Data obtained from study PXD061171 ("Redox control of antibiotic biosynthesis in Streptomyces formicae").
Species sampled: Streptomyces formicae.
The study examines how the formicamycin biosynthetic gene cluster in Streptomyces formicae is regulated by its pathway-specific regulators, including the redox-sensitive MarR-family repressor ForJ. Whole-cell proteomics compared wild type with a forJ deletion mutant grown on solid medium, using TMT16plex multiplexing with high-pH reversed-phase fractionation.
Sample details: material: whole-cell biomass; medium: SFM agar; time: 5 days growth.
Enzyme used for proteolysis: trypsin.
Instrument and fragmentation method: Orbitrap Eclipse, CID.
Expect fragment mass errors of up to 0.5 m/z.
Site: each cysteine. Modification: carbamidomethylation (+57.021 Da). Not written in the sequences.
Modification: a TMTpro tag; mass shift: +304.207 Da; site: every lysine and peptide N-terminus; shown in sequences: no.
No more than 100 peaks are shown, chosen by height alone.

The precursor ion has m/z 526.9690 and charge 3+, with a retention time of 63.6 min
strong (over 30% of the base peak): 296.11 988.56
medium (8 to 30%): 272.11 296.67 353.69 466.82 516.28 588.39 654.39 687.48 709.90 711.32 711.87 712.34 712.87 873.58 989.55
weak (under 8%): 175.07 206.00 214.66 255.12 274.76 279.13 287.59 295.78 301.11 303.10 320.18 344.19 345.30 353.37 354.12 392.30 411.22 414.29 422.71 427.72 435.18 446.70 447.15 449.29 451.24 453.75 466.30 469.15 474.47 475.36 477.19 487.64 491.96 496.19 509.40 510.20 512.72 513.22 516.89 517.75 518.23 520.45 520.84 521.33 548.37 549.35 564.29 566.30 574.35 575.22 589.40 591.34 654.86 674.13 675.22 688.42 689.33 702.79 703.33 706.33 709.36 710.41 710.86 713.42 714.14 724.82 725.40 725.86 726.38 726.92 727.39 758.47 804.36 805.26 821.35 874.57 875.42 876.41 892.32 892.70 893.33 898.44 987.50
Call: GLLVADDYRPR
Assignment confidence: 0.99
PTMs: only the fixed ones
Formula: C64[13C]7H116N18[15N]2O20
Intensity explained: 50%
Bond coverage: 7 of 10
Source protein: Putative restriction endonuclease domain-containing protein (KY5_4164, A0A291QC35)
Precursor neutral mass: 1577.885 Da
Ion assignments: 175.07 is y1 +R; 272.11 is y2 +P; 591.34 is y4 +YR; 296.11 is y4++; 706.33 is y5 +D; 353.69 is y5++; 892.32 is y7 +AD; 446.70 is y7++; 475.36 is b2 +GL; 588.39 is b3 +L; 687.48 is b4 +V; 873.58 is b6 +AD; 988.56 is b7 +D; 654.39 is b9++ +YR; 702.79 is b10++ +P; 574.35 is y4-NH3; 804.36 is y6-NH3; 875.42 is y7-NH3; 589.40 is b3 13C; 688.42 is b4 13C; 805.26 is y6-NH3 13C; 874.57 is b6 13C; 876.41 is y7-NH3 13C; 989.55 is b7 13C